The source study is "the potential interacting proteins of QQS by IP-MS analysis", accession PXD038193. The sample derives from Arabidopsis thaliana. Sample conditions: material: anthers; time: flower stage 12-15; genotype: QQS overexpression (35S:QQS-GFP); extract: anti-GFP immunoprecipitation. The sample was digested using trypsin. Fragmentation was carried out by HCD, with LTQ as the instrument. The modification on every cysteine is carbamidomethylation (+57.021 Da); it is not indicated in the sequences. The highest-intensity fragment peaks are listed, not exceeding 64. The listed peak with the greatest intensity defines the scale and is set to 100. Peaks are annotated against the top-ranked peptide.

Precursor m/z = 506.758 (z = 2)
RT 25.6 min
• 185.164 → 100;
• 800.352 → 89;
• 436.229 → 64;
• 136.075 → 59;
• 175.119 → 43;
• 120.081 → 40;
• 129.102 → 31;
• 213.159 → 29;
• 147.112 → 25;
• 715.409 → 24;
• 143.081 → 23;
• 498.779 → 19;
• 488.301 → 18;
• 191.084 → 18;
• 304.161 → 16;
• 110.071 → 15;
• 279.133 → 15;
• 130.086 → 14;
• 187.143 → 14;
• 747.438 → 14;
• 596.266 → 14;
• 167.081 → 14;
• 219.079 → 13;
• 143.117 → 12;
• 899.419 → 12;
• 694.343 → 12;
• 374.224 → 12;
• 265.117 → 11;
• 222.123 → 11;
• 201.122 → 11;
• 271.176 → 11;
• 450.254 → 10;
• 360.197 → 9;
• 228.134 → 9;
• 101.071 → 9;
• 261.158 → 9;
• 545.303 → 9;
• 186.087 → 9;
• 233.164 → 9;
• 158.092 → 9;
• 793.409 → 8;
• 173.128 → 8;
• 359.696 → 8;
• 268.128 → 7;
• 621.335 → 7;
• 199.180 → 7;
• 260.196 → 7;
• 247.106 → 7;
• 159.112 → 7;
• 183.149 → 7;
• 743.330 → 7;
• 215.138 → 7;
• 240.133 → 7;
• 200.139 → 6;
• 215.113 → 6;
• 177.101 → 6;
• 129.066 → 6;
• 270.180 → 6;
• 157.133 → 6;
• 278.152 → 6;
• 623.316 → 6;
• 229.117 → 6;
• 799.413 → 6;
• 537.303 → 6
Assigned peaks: a2 at 185.16, y6 at 800.35, imm(Y) at 136.08, y1 at 175.12, imm(F) at 120.08, b2 at 213.16, y2 at 304.16, y4 at 596.27, y7 at 899.42, y1-NH3 at 158.09, y5 at 743.33, b3 at 270.18
ID: LVGFYEER - 0.99
Chemical formula: C47H69N11O14 | Monoisotopic mass: 1011.5025 Da | Bond coverage: 6 of 7 | Observed mass: 1011.501 Da